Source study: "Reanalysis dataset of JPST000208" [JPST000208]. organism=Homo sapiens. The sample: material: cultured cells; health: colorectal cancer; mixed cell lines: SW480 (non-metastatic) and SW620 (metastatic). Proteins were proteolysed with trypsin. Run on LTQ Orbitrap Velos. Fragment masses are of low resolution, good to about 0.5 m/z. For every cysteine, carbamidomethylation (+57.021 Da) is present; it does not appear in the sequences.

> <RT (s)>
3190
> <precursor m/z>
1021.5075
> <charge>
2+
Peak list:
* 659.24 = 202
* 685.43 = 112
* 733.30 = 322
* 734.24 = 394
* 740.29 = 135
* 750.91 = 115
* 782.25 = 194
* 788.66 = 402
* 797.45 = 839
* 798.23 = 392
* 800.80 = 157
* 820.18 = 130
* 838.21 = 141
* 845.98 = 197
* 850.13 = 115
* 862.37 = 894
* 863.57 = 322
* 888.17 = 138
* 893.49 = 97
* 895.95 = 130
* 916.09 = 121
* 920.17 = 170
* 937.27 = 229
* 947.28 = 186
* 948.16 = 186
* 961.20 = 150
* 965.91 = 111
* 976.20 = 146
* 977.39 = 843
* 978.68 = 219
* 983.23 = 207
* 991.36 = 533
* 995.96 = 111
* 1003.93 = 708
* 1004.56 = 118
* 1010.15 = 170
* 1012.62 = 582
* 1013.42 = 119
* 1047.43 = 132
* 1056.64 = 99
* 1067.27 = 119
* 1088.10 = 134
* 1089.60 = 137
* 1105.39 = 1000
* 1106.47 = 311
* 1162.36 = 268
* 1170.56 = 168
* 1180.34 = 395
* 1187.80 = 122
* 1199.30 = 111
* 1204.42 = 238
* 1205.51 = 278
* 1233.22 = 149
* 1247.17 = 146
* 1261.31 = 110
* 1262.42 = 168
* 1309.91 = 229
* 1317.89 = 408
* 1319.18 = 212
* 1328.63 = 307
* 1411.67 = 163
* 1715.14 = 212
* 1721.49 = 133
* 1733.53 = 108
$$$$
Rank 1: FWDFELVKDENSTQKR
ID confidence: very high
Could also be: none
Modified residues: none
Elemental formula: C92H136N24O29
Precursor mass error: +4.9 ppm
Explained intensity: 44%
Cleavages seen: 8 of 15
Species: Homo sapiens
Measured neutral mass: 2041.000 Da
Identified fragments: 733.30 y6+, 862.37 y7+, 977.39 y8+, 1105.39 y9+, 1204.42 y10+, 1317.89 y11+, 659.24 y11++, 797.45 y13++, 948.16 y15++, 838.21 b6+, 937.27 b7+, 1180.34 b9+, 820.18 b6-H2O+, 1047.43 b8-H2O+, 1162.36 b9-H2O+, 1012.62 precursor-H2O++, 1106.47 y9+ isotope